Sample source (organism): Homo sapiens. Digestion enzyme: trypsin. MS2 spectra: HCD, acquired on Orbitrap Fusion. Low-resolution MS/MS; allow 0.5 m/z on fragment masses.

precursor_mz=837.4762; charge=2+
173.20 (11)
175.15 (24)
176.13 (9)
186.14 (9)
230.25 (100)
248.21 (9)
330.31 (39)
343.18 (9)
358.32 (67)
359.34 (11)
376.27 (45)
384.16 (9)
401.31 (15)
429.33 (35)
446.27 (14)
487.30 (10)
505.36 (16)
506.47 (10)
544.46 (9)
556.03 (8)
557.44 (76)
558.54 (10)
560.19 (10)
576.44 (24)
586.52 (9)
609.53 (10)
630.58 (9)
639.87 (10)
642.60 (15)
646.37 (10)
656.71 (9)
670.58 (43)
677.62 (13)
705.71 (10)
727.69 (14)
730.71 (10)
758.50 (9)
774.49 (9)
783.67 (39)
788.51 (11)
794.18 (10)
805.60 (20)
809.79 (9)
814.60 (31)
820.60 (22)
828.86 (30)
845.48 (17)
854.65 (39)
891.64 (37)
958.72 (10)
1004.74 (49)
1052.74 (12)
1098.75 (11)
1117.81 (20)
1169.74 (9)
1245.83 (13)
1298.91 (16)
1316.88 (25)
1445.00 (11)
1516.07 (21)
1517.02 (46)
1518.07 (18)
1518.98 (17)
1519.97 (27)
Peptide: [TMT6plex]-QAQILAS[Formyl]EAEK[TMT6plex]
Chance of being right: 90%
Molecular formula: C67[13C]8H126N16[15N]2O24
Precursor error: -1.4 ppm
Matched intensity: 51%
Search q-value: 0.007
Protein's organism: Homo sapiens
Measured neutral mass: 1672.938 Da
Residues the ladder does not order: S7-E8
Ion assignments: 376.27 y1+; 505.36 y2+; 576.44 y3+; 820.60 y5+; 891.64 y6+; 1004.74 y7+; 1117.81 y8+; 1245.83 y9+; 1316.88 y10+; 358.32 b1+; 429.33 b2+; 557.44 b3+; 670.58 b4+; 783.67 b5+; 854.65 b6+; 1098.75 b8+; 1169.74 b9+; 1298.91 b10+; 330.31 a1+; 642.60 a4+; 828.86 precursor-H2O++; 558.54 b3+ 13C